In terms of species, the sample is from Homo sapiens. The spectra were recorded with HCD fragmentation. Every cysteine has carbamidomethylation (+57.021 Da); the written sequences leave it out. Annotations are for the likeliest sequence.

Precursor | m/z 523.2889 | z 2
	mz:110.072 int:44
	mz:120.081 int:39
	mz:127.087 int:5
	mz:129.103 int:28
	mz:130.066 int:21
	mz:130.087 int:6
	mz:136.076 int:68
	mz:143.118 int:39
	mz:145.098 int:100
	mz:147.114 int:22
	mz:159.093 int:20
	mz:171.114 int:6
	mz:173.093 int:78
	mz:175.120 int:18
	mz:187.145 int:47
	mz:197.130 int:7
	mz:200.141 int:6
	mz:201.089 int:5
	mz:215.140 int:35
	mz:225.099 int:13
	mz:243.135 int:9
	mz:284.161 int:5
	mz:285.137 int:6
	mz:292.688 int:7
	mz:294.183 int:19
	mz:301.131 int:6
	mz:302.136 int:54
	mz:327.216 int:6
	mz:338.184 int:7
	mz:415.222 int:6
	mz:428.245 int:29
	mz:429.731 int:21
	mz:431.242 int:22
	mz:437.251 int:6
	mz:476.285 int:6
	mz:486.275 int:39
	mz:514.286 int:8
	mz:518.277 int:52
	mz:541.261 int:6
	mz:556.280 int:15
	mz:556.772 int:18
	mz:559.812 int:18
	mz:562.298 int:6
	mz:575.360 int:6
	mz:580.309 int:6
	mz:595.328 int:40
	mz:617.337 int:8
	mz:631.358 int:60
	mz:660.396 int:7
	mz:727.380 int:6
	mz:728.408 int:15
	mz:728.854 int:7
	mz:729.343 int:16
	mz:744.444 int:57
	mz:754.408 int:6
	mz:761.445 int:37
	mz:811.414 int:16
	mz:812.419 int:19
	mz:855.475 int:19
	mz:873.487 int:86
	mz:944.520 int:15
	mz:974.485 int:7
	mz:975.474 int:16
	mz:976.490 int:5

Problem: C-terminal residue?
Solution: It is lysine (K).

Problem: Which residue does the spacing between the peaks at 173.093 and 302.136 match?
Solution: The interval measures 129.043 and matches glutamate (E), residue mass 129.043.

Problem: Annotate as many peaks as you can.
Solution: y1+ +K (147.114) | y2+ +F (294.183) | y3+ +H (431.242) | y4+ +S (518.277) | y5+ +L (631.358) | y6+ +L (744.444) | y7+ +E (873.487) | y7++ (437.251) | y8+ +A (944.520) | b2+ +TA (173.093) | b3+ +E (302.136) | b4+ +L (415.222) | y1-H2O+ (129.103) | y1-NH3+ (130.087) | y7-H2O+ (855.475) | y7-H2O++ (428.245) | a2+ (145.098) | p-H2O++ (514.286) | int(AE) (201.089) | int(EL-CO) (215.140) | int(SH) (225.099) | int(EL) (243.135) | int(HF) (285.137) | int(LSH) (338.184) | imm H (110.072) | imm F (120.081)

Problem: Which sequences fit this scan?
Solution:
#1 TAELLSHFK - 0.99

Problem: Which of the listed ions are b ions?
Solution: b2, b3 and b4.

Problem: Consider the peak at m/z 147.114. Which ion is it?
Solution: Ion y1+ is the peak at m/z 147.114: the last residue (K), charge 1+.

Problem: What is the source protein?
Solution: Ethanolamine-phosphate cytidylyltransferase (PCYT2, Q99447), residues 293 to 301.